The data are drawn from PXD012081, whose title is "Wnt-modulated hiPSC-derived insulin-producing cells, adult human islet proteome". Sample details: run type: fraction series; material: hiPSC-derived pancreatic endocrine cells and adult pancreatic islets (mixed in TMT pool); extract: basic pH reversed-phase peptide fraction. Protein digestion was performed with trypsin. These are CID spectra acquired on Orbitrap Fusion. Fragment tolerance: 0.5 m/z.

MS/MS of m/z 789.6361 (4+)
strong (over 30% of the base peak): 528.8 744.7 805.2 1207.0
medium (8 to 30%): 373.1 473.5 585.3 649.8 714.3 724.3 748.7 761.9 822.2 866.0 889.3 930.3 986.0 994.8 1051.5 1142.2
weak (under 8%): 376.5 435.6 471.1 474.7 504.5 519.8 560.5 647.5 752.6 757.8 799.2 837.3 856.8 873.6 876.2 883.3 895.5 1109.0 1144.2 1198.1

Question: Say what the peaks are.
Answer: y(1) +K[+229.1629] = 376.5; y(2) +P = 473.5; y(3) +S = 560.5; y(4) +S = 647.5; y(5) +P = 744.7; y(5)^2+ = 373.1; y(6) +E = 873.6; y(14)^2+ = 930.3; y(15)^2+ +E = 994.8; y(16)^2+ +L = 1051.5; y(18)^2+ +AD = 1144.2; b(9)^2+ = 585.3; b(10)^2+ +E = 649.8; b(11)^2+ +E = 714.3; b(17)^3+ = 724.3; b(18)^2+ +L = 1142.2; b(18)^3+ = 761.9; b(19)^2+ +E = 1207.0; b(19)^3+ = 805.2; y(12)^2+ or b(13)-18^2+ = 822.2; y(2) isotope = 474.7

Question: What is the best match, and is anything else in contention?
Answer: [+229.1629]-TAHNSEADLEESFNEHELEPSSPK[+229.1629] 99%

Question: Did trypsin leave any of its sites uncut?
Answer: Zero missed sites.

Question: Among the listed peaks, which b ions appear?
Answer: b9, b10, b11, b17, b18 and b19.

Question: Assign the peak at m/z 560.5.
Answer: m/z 560.5 is y(3): the last 3 residues (SPK), charge 1+.

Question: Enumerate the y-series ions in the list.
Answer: y1, y2, y3, y4, y5, y6, y14, y15, y16 and y18.